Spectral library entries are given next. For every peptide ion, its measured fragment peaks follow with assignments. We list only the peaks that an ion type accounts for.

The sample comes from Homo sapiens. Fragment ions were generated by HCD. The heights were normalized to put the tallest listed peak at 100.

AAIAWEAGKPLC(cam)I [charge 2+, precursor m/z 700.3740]
256.166: 100 <b(3)>; 502.271: 80 <y(4)>; 292.133: 55 <y(2)>; 758.424: 44 <y(7)>; 211.145: 38 <internal PL>; 887.467: 36 <y(8)>; 159.092: 35 <immonium W>; 327.203: 34 <b(4)>; 1073.547: 32 <y(9)>; 258.124: 31 <internal AW>;
687.389: 29 <y(6)>; 371.174: 27 <internal PLC(cam)>; 387.167: 26 <internal AWE>; 186.124: 25 <internal GK>; 257.163: 23 <internal AGK>; 143.082: 18 <b(2)>; 1144.586: 18 <y(10)>; 869.457: 16 <y(8)-H2O>; 183.149: 15 <internal PL-CO>; 316.130: 14 <internal WE>;
274.123: 13 <y(2)-H2O>; 630.369: 13 <y(5)>; 185.129: 13 <internal AI>; 230.129: 12 <internal AW-CO>; 458.204: 11 <internal AWEA>; 133.043: 11 <immonium C(cam)>; 299.208: 11 <a(4)>; 115.087: 10 <a(2)>; 642.326: 9 <b(6)>; 157.134: 8 <internal AI-CO>;
513.282: 8 <b(5)>
Confidence in the match: firm, 99%

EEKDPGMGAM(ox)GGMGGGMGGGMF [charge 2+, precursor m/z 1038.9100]
484.203: 100 <b(4)-H2O>; 502.216: 73 <b(4)>; 104.053: 72 <immonium M>; 770.296: 59 <y(9)>; 297.128: 43 <y(2)>; 787.332: 39 <b(7)>; 769.322: 36 <b(7)-H2O>; 1575.573: 36 <y(18)>; 303.112: 34 <internal GGMG>; 1609.595: 33 <b(17)>;
1015.367: 31 <y(12)>; 120.081: 30 <immonium F>; 468.194: 30 <y(5)>; 915.398: 28 <b(9)>; 246.091: 16 <internal GMG>; 1307.500: 16 <b(13)>; 844.342: 14 <b(8)>; 890.839: 14 <b(20)^2>; 1062.429: 12 <b(10)>; 1460.566: 12 <b(16)-H2O>;
1290.478: 12 <y(15)>; 259.092: 12 <b(2)>; 901.336: 11 <y(10)>; 166.086: 11 <y(1)>; 189.070: 10 <internal GM>; 656.257: 9 <y(7)>; 369.174: 9 <b(3)-H2O>; 213.088: 9 <internal DP>; 172.072: 8 <internal GGG>; 354.150: 8 <y(3)>
Confidence in the match: good, 90%

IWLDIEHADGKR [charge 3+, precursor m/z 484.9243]
110.072: 100 <immonium H>; 175.119: 87 <y(1)>; 272.176: 72 <a(2)>; 159.091: 55 <immonium W>; 683.359: 52 <y(6)>; 360.236: 52 <y(3)>; 577.301: 51 <y(10)^2>; 546.299: 45 <y(5)>; 342.182: 40 <y(6)^2>; 520.760: 37 <y(9)^2>;
812.401: 36 <y(7)>; 1040.511: 28 <y(9)>; 300.171: 27 <b(2)>; 463.246: 26 <y(8)^2>; 475.264: 18 <y(4)>; 925.485: 14 <y(8)>; 661.830: 13 <y(11)-NH3^2>; 397.699: 13 <y(7)-H2O^2>; 794.385: 12 <y(7)-H2O>; 406.703: 12 <y(7)^2>;
415.197: 11 <internal WLD>; 670.346: 10 <y(11)^2>
Confidence in the match: firm, 99%